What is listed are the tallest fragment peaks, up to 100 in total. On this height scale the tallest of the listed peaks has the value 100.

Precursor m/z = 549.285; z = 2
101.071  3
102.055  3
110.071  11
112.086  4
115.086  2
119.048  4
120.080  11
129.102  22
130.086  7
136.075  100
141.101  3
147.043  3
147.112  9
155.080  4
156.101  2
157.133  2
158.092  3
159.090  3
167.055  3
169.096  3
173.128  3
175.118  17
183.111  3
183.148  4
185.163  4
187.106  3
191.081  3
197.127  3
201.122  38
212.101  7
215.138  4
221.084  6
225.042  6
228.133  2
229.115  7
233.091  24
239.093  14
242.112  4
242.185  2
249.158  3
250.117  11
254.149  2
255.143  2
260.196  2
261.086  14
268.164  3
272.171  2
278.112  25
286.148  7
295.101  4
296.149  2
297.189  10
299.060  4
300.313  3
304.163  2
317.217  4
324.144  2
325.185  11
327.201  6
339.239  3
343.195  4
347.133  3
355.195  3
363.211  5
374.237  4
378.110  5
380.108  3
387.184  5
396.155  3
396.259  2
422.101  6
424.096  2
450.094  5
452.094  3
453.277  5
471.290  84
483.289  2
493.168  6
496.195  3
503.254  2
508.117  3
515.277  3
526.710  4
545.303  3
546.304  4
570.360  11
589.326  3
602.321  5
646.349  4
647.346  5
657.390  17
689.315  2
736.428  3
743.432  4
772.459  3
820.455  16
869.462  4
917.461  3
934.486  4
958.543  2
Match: YNYSVPGGLK (0.99)
Modified residues: none; Matched intensity: 50%; Backbone bonds with an ion: 8 of 9; Measured neutral mass: 1096.555 Da; Peptide ends: one end was not made by the enzyme; Residues the ladder does not order: Y1-N2
Peak labels: 129.10 = y1-H2O | 130.09 = y1-NH3 | 136.08 = Imm-Y | 147.11 = y1 | 155.08 = int PG | 169.10 = int SV-H2O | 187.11 = int SV | 197.13 = int VP | 212.10 = int PGG | 228.13 = int GGL | 242.19 = y2-H2O | 250.12 = a2 | 254.15 = int VPG | 260.20 = y2 | 261.09 = b2-NH3 | 278.11 = b2 | 317.22 = y3 | 325.19 = int PGGL | 374.24 = y4 | 471.29 = y5 | 570.36 = y6 | 657.39 = y7 | 820.46 = y8 | 917.46 = y9-NH3

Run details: Enzyme used for proteolysis: trypsin. Data acquired on Q Exactive HF-X.